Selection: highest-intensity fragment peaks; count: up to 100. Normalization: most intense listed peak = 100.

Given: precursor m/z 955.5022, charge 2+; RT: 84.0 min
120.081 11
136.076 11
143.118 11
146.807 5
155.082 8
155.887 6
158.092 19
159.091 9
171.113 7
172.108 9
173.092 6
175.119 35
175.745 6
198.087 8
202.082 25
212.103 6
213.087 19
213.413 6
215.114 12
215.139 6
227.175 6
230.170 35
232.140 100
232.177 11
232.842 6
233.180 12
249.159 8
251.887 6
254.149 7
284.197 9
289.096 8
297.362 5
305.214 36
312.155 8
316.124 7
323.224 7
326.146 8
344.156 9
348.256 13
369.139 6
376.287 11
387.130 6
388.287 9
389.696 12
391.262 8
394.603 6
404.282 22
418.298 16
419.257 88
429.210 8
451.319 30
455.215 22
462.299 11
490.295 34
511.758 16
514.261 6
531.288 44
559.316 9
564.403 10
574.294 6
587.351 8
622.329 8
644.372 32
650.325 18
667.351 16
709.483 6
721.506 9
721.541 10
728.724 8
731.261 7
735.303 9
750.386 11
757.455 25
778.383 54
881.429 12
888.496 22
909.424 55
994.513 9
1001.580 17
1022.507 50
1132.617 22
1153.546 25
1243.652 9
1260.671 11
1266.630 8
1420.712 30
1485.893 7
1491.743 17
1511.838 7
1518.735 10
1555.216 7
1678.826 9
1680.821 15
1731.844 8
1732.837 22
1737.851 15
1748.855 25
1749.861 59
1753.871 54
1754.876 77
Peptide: (tmtpro)-NAC(cam)QMLMILGLEGR (confident, 99%)
Molecular formula: C74[13C]7H141N21[15N]2O23S3
Calculated mass: 1908.9908 Da
Precursor mass error: -0.5 ppm
Share of listed intensity explained: 51%
Backbone bonds with an ion: 11 of 13
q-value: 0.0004
From protein: Cullin-3 (Cul3, B5DF89)
Species: Rattus norvegicus
Assignments: LG-CO internal = 143.118, y1-NH3 = 158.092, LG internal = 171.113, y1 = 175.119, y2-NH3 = 215.114, IL internal = 227.175, y2 = 232.140, ILG internal = 284.197, C(cam)Q internal = 289.096, whole tag = 305.214, y3-NH3 = 344.156, a1 = 391.262, b1 = 419.257, a2 = 462.299, b2 = 490.295, y5-NH3 = 514.261, y5 = 531.288, a3 = 622.329, y6 = 644.372, b3 = 650.325, a4 = 750.386, y7 = 757.455, b4 = 778.383, a5 = 881.429, y8 = 888.496, b5 = 909.424, a6 = 994.513, y9 = 1001.580, b6 = 1022.507, y10 = 1132.617, b7 = 1153.546, y11-NH3 = 1243.652, y11 = 1260.671, b8 = 1266.630, y12 = 1420.712, y13 = 1491.743

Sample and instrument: The sample was sourced from Rattus norvegicus. Conditions of this sample: material: whole brain. Proteins were proteolysed with trypsin. The instrument in this experiment was Orbitrap Fusion; ions were fragmented by HCD.